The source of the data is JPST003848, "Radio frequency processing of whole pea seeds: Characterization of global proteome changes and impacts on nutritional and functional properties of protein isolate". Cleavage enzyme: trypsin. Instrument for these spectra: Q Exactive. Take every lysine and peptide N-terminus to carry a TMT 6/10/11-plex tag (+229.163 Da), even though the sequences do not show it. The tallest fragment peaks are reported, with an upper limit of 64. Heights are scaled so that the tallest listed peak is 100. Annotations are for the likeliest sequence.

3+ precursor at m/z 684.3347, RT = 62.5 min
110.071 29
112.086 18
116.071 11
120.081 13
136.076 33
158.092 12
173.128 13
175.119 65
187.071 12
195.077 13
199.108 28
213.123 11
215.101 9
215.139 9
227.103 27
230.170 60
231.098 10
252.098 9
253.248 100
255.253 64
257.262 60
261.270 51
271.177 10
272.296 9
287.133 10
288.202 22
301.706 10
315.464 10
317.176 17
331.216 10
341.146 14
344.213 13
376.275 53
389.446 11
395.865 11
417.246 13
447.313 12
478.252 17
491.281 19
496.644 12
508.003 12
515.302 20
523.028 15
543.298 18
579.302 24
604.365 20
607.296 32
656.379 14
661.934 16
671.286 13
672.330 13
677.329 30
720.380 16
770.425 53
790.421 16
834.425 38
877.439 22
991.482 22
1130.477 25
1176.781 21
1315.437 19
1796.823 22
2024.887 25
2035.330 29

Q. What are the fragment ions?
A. {"y1": 175.119, "y2": 288.202, "y3": 417.246, "y5": 677.329, "y6": 790.421, "y7": 877.439, "y8": 991.482, "b1": 331.216, "b2": 478.252, "b3": 607.296, "b4": 720.380, "b5": 834.425, "y1-NH3": 158.092, "y2-NH3": 271.177, "b3-CH4SO": 543.298, "b4-CH4SO": 656.379, "b5-CH4SO": 770.425, "a3": 579.302, "internal NPE": 341.146, "R-NH3 immonium": 112.086, "tag ion": 230.170}

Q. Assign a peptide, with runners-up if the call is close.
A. TM[+15.9949]EINPENSIMEELR
ID confidence: 0.90
Competing matches: none